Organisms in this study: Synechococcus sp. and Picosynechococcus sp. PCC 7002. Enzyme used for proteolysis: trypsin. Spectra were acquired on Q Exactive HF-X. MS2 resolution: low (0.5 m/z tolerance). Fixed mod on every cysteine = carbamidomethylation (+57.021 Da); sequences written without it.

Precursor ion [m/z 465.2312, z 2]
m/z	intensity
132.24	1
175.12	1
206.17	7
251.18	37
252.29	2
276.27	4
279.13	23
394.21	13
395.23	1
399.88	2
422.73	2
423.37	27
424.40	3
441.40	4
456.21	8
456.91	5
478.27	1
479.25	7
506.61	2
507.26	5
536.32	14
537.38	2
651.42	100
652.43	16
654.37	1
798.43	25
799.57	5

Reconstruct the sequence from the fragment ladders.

The 2+ precursor at m/z 465.2312 corresponds to a neutral mass of 928.448 Da.

y series from the C-terminal end, starting value H2O + H+ (19.018):
y2 276.27: +257.25 = perhaps A + W, or C(+57.02) + P, or E + K/Q, or R + T (order unknown)
y3 423.37: +147.10 = F
y4 536.32: +112.95 = L/I
y5 651.42: +115.10 = D
y6 798.43: +147.01 = F
The gap from the last y ion to the whole peptide (MH+) is 131.03, which corresponds to M

Reading the b ions from the N-terminus, with a proton (1.007) as the start:
b2 279.13: +278.12 = perhaps D + Y, or F + M, or M + M(+15.99) (order unknown)
b3 394.21: +115.08 = D
b4 507.26: +113.05 = L/I
b5 654.37: +147.11 = F
MH+ minus water minus the last b ion: 257.07 = perhaps A + W, or C(+57.02) + P, or E + K/Q, or R + T (order unknown)

Together the steps give MFDLF[257.25], with each open stretch written as its mass. I and L are not distinguished.

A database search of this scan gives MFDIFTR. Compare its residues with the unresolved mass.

Gap 257.25 -> TR (257.149)
Its calculated mass is 928.448 Da, and the precursor gives 928.448.

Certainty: 99%
Assignments: 251.18 (a2), 276.27 (y2), 279.13 (b2), 394.21 (b3), 395.23 (b3 13C), 423.37 (y3), 424.40 (y3 13C), 456.21 (precursor-H2O 2+), 479.25 (a4), 507.26 (b4), 536.32 (y4), 537.38 (y4 13C), 651.42 (y5), 652.43 (y5 13C), 654.37 (b5), 798.43 (y6), 799.57 (y6 13C)